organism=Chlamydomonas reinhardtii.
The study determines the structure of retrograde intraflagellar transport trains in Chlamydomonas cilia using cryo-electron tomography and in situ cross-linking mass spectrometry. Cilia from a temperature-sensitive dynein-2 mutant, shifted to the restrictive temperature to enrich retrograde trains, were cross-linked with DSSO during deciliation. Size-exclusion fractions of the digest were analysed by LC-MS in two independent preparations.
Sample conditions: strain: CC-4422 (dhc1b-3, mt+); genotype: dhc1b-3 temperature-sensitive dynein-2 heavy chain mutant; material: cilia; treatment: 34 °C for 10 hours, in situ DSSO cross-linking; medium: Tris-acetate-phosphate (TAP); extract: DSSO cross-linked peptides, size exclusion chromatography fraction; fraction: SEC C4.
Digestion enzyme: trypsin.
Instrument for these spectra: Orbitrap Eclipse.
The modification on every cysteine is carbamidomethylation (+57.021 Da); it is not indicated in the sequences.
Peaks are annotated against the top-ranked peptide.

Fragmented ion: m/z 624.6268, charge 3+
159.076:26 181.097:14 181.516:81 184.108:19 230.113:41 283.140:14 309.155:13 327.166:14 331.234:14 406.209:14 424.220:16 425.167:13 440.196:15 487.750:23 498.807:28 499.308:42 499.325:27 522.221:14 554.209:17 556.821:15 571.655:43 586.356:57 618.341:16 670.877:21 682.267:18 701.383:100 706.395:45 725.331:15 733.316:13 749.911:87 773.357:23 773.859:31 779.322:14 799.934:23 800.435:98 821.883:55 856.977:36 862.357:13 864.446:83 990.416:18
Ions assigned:
int. GT	159.076
b3	230.113
b4-H2O	309.155
b4	327.166
y3	331.234
b5-H2O	406.209
b5	424.220
int. PPDD	425.167
y9-H2O²⁺	487.750
y5	499.325
int. PPPDD	522.221
int. PPDDE	554.209
y6	586.356
int. PPDDEQ	682.267
y7	701.383
b8-H2O	733.316
y14²⁺	773.357
y14²⁺ M+1	773.859
y15²⁺	821.883
b9-H2O	862.357
y8	864.446
b10-H2O	990.416
Putative peptide: AGTPPPDDEQYDSPAALK (prob. 90%)
PTMs: none
Molecular formula: C81H122N20O31
Calculated mass: 1870.8585 Da
Backbone bonds with an ion: 8 of 17
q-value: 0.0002
Species: Chlamydomonas reinhardtii
Precursor neutral mass: 1870.859 Da
Residues whose order the peaks leave open: A1-T3, P6-Q10, P14-A15, A16-K18